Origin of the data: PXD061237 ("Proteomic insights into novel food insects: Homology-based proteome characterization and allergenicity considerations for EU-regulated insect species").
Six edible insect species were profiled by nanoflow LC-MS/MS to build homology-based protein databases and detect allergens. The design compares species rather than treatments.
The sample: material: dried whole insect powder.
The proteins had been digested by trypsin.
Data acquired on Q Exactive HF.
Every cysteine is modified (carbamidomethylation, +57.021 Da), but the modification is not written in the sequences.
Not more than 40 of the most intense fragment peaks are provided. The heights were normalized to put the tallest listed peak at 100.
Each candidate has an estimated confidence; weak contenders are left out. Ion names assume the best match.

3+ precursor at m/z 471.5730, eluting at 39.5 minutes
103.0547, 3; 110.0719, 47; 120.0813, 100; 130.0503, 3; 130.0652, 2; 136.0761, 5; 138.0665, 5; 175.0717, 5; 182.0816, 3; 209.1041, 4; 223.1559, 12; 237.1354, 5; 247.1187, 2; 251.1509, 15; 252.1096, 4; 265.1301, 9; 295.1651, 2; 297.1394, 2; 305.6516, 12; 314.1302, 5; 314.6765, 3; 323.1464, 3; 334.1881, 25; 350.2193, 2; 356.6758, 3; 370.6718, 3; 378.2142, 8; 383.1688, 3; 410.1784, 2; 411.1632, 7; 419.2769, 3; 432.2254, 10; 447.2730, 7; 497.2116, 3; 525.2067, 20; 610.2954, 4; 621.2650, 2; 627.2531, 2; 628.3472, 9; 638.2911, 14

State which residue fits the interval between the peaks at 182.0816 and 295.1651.
Here the gap is 113.0835, a match for leucine or isoleucine (L/I) with its residue mass of 113.0841.

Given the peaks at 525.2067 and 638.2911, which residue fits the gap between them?
The gap equals 113.0844 and corresponds to leucine or isoleucine (L/I), which has a residue mass of 113.0841.

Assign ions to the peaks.
y1+: 182.0816
y2+: 295.1651
y3+: 432.2254
y5+: 628.3472
y5++: 314.6765
b4+: 411.1632
b5+: 525.2067
b6+: 638.2911
b6-NH3+: 621.2650
a2+: 175.0717
a4+: 383.1688
a5+: 497.2116
a6+: 610.2954
internal-AH: 209.1041
internal-HI-CO: 223.1559
internal-VH: 237.1354
internal-HI: 251.1509
internal-HN: 252.1096
internal-AHN: 323.1464
internal-PVH: 334.1881
internal-VHI: 350.2193
internal-SAHN: 410.1784
internal-PVHI: 447.2730
immonium H: 110.0719
immonium F: 120.0813
immonium Y: 136.0761

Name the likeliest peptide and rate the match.
DSAHNLFPVHIY, confident